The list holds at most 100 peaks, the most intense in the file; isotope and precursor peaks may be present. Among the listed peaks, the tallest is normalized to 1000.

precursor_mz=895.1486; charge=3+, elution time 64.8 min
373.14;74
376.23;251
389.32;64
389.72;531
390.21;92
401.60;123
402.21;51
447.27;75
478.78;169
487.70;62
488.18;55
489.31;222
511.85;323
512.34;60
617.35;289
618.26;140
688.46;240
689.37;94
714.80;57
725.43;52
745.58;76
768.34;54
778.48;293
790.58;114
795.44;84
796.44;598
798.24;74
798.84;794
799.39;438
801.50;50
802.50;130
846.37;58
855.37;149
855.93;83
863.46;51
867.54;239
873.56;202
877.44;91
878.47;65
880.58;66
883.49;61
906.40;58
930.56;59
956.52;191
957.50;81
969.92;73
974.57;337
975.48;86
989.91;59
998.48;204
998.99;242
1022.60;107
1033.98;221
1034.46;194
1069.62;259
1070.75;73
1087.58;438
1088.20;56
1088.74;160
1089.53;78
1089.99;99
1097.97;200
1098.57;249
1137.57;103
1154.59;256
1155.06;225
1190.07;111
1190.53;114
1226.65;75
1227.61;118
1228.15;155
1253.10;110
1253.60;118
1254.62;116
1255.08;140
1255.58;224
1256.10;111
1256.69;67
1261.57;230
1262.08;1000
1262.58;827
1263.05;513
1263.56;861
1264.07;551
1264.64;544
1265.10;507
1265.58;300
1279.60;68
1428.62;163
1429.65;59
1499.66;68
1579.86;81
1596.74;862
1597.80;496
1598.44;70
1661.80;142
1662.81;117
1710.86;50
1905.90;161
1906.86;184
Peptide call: (tmtpro)-ALQAGGATLPAGSFDEDGK(tmtpro)NR - very strong, 99%
Modifications: a TMTpro tag on the N-terminus and a TMTpro tag on K19; Formula: C103[13C]14H189N29[15N]4O38; Mass error: +0.6 ppm; Taxon: Streptomyces formicae; Neutral mass: 2682.424 Da; Residues the ladder does not order: G12-F14, G18-N20
Assignments: 376.23 b1, 389.72 y4^2+, 447.27 y5^2+, 489.31 b2, 511.85 y6^2+, 617.35 b3, 618.26 b3 iso1, 688.46 b4, 689.37 b4 iso1, 714.80 y10^2+, 745.58 b5, 778.48 y4, 798.84 y12^2+, 802.50 b6, 846.37 y13-18^2+, 855.37 y13^2+, 873.56 b7, 906.40 y14^2+, 956.52 b8-18, 969.92 y16^2+, 974.57 b8, 975.48 b8 iso1, 998.99 y17^2+, 1022.60 y6, 1033.98 y18^2+, 1069.62 b9-18, 1070.75 b9-18 iso1, 1087.58 b9, 1097.97 y19^2+, 1137.57 y7, 1154.59 y20^2+, 1255.08 b20^2+, 1428.62 y10, 1429.65 y10 iso1, 1499.66 y11, 1596.74 y12, 1597.80 y12 iso1, 1661.80 b15, 1662.81 b15 iso1, 1905.90 b17, 1906.86 b17 iso1

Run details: Biological source: Streptomyces formicae. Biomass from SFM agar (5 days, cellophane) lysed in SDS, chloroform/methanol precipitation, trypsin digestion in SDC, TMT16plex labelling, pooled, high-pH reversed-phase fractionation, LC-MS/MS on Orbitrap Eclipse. Recorded for this sample: material: whole-cell biomass; medium: SFM agar; time: 5 days growth. Digestion was done with trypsin. MS/MS on Orbitrap Eclipse, fragmentation by CID. MS2 resolution: low (0.5 m/z tolerance).